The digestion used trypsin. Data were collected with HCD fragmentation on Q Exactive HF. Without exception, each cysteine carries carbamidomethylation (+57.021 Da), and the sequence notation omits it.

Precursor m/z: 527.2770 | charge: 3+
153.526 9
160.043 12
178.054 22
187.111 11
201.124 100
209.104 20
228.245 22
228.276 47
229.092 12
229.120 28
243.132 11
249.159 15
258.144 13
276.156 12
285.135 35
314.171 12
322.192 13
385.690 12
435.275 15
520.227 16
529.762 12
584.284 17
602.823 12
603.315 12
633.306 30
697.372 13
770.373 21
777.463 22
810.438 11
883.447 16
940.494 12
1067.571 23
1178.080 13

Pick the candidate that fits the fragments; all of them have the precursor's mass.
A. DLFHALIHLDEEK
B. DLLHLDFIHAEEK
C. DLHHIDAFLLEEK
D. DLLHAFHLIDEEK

Best fit: A

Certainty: 99%
Assigned peaks:
* 201.12 = a2
* 209.10 = int. HA
* 229.12 = b2
* 258.14 = y2-H2O
* 276.16 = y2
* 285.14 = int. FH
* 385.69 = y6++
* 435.28 = int. HALI
* 520.23 = y4
* 584.28 = b5
* 602.82 = y10++
* 633.31 = y5
* 697.37 = b6
* 770.37 = y6
* 810.44 = b7
* 883.45 = y7
* 1067.57 = y9